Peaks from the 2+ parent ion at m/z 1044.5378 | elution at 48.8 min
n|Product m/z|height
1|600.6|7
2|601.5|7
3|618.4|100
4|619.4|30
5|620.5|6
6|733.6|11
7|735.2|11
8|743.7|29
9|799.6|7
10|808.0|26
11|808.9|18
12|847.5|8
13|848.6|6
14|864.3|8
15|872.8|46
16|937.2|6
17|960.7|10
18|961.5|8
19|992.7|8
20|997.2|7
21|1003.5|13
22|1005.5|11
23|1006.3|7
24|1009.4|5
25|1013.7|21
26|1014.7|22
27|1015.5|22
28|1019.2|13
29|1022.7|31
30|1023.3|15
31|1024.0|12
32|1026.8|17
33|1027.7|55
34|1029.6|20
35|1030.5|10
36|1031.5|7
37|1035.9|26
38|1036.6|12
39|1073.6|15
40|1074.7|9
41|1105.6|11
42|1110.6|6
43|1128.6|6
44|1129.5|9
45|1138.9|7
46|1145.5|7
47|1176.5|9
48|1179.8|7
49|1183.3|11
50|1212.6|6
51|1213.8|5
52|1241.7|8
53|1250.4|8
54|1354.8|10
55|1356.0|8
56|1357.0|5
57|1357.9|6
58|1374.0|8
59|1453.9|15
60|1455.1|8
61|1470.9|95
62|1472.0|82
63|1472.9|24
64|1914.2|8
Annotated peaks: 618.4 -> y5 | 619.4 -> y5 iso1 | 733.6 -> y6 | 743.7 -> y12++ | 808.0 -> y13++ | 847.5 -> y7 | 872.8 -> y14++ | 937.2 -> y15++ | 960.7 -> y8 | 1015.5 -> b8 | 1073.6 -> y9 | 1074.7 -> y9 iso1 | 1110.6 -> b9-H2O | 1128.6 -> b9 | 1212.6 -> y10-NH3 | 1241.7 -> b10 | 1357.9 -> y11 | 1470.9 -> b12 | 1472.0 -> b12 iso1 | 1914.2 -> b16
Suggested sequence: SKEEEQQRLINDLTTQR
Match probability: 99%
Modifications: none
Formula: C85H146N28O33
Calculated monoisotopic mass: 2087.0607 Da
Error: +0.2 ppm
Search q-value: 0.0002
Source protein: Myosin-2 (Myh2, G3UW82)
Residues: 1268-1284
Taxon: Mus musculus
Measured neutral mass: 2087.061 Da

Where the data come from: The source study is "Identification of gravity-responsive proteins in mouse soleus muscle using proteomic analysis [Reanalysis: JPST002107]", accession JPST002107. The sample was taken from Mus musculus. Protease: trypsin. Peptides were fragmented with CID and the spectra were recorded on LTQ Orbitrap Elite. Expect fragment mass errors of up to 0.5 m/z.